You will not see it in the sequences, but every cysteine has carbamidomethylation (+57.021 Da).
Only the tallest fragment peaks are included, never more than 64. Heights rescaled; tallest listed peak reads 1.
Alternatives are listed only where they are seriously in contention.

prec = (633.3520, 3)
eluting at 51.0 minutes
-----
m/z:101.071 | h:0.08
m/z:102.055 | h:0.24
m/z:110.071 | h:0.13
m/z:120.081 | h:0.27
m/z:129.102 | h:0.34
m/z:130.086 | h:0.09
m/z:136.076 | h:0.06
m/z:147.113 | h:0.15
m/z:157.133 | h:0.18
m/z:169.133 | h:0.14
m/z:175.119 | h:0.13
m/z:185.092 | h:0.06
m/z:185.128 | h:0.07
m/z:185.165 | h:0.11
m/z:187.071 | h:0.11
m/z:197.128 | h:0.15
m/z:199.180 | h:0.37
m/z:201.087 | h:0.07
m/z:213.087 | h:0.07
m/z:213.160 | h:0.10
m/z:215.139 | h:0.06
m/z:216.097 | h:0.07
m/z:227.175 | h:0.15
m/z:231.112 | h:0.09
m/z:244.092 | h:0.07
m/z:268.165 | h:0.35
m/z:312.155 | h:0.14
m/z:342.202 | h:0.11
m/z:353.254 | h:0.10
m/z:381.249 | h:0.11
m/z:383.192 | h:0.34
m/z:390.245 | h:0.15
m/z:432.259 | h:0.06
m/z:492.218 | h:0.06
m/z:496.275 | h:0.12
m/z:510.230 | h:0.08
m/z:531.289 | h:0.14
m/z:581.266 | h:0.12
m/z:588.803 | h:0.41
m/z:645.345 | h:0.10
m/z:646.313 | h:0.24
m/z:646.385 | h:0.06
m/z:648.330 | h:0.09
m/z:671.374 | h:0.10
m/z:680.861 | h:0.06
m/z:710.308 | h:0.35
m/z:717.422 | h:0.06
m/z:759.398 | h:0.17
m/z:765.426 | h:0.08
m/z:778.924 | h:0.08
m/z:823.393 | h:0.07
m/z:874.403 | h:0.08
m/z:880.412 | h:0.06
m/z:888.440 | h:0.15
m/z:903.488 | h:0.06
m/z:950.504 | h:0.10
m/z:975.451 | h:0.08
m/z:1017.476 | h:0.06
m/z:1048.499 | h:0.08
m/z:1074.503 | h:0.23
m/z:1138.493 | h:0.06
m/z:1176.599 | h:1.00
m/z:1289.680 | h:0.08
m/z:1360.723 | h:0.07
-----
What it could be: {"ILN[Deamidated]PVAIPEGQFIDSRK": "confident"}
Molecular formula: C86H140N22O26; Mass error: +1.7 ppm; Share of listed intensity explained: 53%; Protein's organism: Homo sapiens; Neutral mass: 1897.034 Da; Stretches of unproven order: P4-V5, P8-E9, G10-Q11, F12-D14, S15-R16
Identified fragments: [(101.071, "Imm-Q"), (102.055, "Imm-E"), (120.081, "Imm-F"), (129.102, "y1-H2O"), (130.086, "y1-NH3"), (147.113, "y1"), (199.180, "a2"), (227.175, "b2"), (268.165, "int PVA"), (312.155, "int N[Deamidated]PV"), (342.202, "b3"), (381.249, "int PVAI"), (383.192, "int N[Deamidated]PVA"), (390.245, "y3"), (588.803, "y10++"), (645.345, "y11++"), (680.861, "y12++"), (765.426, "y6"), (778.924, "y14++"), (950.504, "y8"), (1176.599, "y10"), (1289.680, "y11"), (1360.723, "y12")]

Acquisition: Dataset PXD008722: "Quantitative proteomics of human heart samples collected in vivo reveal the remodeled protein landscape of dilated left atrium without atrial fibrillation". Sample: Homo sapiens. Sample conditions: material: right atrium biopsy; clinical group: mitral valve regurgitation; fraction: 10. The peptides come from proteins digested with trypsin. Fragmentation: HCD; instrument: Q Exactive.